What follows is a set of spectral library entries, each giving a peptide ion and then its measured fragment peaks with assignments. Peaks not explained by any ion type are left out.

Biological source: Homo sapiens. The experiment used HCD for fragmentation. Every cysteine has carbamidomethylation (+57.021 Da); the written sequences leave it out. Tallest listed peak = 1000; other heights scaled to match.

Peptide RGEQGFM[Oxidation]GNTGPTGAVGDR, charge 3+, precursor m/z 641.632
<peaks>
120.08:178 imm. F
159.08:49 TG internal
175.12:179 y1
199.11:50 PT internal
329.17:58 y7-H2O²⁺
338.16:65 b6²⁺
343.17:78 b3
347.17:225 y3
386.70:484 y8²⁺
406.21:82 y9-H2O²⁺
411.68:124 b7²⁺
415.21:97 y9²⁺
446.24:203 y4
456.73:129 y10-H2O²⁺
471.23:125 b4
497.21:68 b9²⁺
517.28:131 y5
528.25:187 b5
538.73:257 b10-H2O²⁺
547.74:319 b10²⁺
567.24:112 b11-H2O²⁺
567.74:59 b11-NH3²⁺
574.30:506 y6
576.25:72 b11²⁺
635.63:123 parent-H2O³⁺
635.96:180 parent-NH3³⁺
647.33:82 a6
675.32:322 b6
754.39:82 y8-H2O
772.40:1000 y8
811.40:54 y9-H2O
822.36:315 b7
829.42:746 y9
879.38:153 b8
929.43:71 b9-CH4SO
930.47:229 y10
993.42:261 b9
1084.51:51 y12-NH3
1094.47:151 b10
1101.53:93 y12
1134.47:75 b11-NH3
1151.49:214 b11
</peaks>
Probability correct: 99%

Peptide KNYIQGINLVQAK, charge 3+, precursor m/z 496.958
<peaks>
129.10:422 y1-H2O
130.09:94 y1-NH3
136.08:115 imm. Y
147.11:159 y1
200.14:284 y2-H2O
218.15:221 y2
299.17:98 IQG internal
327.20:139 NLV internal
328.20:182 y3-H2O
329.18:198 y3-NH3
346.21:266 y3
352.69:99 b6²⁺
406.21:154 b3
445.28:538 y4
519.30:285 b4
558.36:245 y5
647.35:102 b5
655.38:155 y6-NH3
672.41:1000 y6
686.36:99 b6-H2O
687.35:250 b6-NH3
704.38:666 b6
842.51:157 y8
</peaks>
Probability correct: 99%

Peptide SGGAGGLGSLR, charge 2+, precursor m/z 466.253
<peaks>
101.07:68 GA-CO internal
115.05:12 GG internal
117.07:101 a2
129.07:74 GA internal
145.06:244 b2
158.09:31 y1-NH3
175.12:115 y1
184.07:44 b3-H2O
186.09:62 GGA internal
202.08:622 b3
228.14:11 GGL internal
243.11:31 GGAG internal
245.13:89 a4
255.11:27 b4-H2O
271.18:56 y2-NH3
273.12:48 b4
273.18:25 y5²⁺
288.20:23 y2
302.15:11 a5
312.13:34 b5-H2O
330.14:12 b5
358.21:14 y3-NH3
369.15:44 b6-H2O
375.24:44 y3
385.22:50 y9-H2O²⁺
387.16:14 b6
413.73:30 y10-H2O²⁺
415.23:36 y4-NH3
432.26:451 y4
457.25:24 parent-H2O²⁺
482.24:18 b7-H2O
528.32:11 y5-NH3
545.34:143 y5
585.34:14 y6-NH3
602.37:311 y6
641.38:22 y7-H2O
642.36:35 y7-NH3
659.39:1000 y7
730.43:191 y8
787.45:227 y9
844.47:74 y10
</peaks>
Probability correct: 99%